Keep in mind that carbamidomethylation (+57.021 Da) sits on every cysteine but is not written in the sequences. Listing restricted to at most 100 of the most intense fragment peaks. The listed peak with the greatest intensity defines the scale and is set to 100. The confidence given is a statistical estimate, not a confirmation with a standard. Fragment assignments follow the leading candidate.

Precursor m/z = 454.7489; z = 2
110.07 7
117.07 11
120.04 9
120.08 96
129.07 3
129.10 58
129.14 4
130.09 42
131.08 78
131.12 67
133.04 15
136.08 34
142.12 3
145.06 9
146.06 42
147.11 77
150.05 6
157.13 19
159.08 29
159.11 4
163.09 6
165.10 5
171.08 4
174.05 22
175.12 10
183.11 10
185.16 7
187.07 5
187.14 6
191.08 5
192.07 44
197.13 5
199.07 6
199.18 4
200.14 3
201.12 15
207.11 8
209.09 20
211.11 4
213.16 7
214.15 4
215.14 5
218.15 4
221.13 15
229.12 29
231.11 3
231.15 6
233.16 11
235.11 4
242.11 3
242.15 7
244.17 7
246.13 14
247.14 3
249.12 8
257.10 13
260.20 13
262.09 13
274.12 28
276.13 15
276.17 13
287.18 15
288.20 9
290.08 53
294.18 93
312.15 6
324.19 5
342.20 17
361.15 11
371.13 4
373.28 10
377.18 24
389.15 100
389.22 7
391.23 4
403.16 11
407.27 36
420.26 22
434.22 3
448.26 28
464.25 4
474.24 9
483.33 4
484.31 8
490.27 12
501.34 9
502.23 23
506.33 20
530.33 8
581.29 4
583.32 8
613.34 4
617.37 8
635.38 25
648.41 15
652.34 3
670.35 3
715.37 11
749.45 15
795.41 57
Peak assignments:
147.11: y1
294.18: y2
407.27: y3
506.33: y4
635.38: y5
795.41: y6
274.12: b2
403.16: b3
502.23: b4
129.10: y1-H2O
130.09: y1-NH3
276.17: y2-H2O
617.37: y5-H2O
246.13: a2
474.24: a4
324.19: internal-EVI-H2O
342.20: internal-EVI
389.15: internal-CEV
120.08: imm. F
133.04: imm. C(cam)
ID: LCEVIFK
Match probability: 0.65
Lower-ranked matches: ICEVIFK [0.30]
Observed mass: 907.483 Da

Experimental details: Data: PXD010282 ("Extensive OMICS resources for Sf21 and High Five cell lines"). The study covers Spodoptera frugiperda and Trichoplusia ni. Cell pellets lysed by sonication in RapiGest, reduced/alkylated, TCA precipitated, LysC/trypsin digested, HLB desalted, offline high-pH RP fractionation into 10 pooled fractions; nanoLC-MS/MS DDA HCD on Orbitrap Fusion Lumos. Digestion protease: trypsin. Fragment peaks have been charge-reduced to 1+ wherever their charge could be determined.